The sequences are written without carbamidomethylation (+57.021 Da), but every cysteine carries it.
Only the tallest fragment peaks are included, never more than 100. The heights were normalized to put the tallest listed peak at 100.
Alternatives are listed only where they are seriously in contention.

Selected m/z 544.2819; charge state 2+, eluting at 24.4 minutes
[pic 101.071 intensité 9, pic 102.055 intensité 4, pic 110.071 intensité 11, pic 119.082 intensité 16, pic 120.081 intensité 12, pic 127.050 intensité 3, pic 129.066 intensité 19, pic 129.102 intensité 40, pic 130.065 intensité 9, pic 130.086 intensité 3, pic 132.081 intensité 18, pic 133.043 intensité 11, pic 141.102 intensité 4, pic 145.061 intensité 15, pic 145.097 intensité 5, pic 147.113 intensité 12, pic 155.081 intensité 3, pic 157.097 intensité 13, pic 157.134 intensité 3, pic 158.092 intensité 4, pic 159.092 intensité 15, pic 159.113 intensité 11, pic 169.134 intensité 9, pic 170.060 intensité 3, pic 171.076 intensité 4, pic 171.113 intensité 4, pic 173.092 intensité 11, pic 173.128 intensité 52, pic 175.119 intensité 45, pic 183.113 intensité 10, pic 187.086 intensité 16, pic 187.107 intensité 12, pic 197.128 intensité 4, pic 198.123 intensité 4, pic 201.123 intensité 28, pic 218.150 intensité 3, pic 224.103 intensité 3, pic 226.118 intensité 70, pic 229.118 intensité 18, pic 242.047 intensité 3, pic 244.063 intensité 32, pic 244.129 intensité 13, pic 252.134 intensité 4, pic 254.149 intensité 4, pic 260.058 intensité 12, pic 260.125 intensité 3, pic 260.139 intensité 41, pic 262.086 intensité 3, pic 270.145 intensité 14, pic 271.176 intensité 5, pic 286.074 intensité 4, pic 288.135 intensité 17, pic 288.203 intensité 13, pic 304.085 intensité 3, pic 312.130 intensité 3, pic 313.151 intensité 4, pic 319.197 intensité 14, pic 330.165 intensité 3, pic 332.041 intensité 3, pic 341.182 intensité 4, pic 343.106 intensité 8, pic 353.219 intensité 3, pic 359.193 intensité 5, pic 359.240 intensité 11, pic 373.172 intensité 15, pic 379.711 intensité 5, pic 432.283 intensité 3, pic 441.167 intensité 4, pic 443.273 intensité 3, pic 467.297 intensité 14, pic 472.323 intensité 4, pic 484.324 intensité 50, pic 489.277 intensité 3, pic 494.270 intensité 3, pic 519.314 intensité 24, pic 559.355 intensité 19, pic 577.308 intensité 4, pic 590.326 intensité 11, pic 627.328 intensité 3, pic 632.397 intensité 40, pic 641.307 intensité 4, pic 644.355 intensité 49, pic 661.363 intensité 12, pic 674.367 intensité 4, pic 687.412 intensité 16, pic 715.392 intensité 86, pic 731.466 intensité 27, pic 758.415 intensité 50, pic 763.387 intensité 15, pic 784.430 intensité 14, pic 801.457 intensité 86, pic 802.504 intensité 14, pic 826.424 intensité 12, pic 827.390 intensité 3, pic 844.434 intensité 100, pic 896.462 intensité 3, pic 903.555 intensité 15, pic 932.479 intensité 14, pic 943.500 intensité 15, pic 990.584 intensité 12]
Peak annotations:
- y1 +R, 175.119
- y2 +I, 288.203
- y4 +PV, 484.324
- y5 +C, 644.355
- y6 +A, 715.392
- y7 +E, 844.434
- y8 +V, 943.500
- b1 +[+43.0058]-T, 145.061
- b2 +V, 244.129
- b3 +E, 373.172
- y1-NH3, 158.092
- y2-NH3, 271.176
- y4-NH3, 467.297
- y5-NH3, 627.328
- y7-H2O, 826.424
- b2-H2O, 226.118
- imm. E, 102.055
- imm. C(cam), 133.043
First choice: [+43.0058]-TVEACPVIR
Match confidence: 0.90
Elemental formula: C45H78N14O15S
Calculated monoisotopic mass: 1086.5492 Da
Error: +0.1 ppm
Matched intensity: 34%
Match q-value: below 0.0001
Organism: Mus musculus
Order taken from the database: P6-V7

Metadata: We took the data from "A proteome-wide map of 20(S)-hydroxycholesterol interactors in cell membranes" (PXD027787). The origin of the sample is Mus musculus. Sample details: strain: NIH3T3; material: cell lysate; extract: biotinylated 20(S)-hydroxycholesterol probe pulldown. The sample was digested using trypsin. Fragmentation technique: HCD.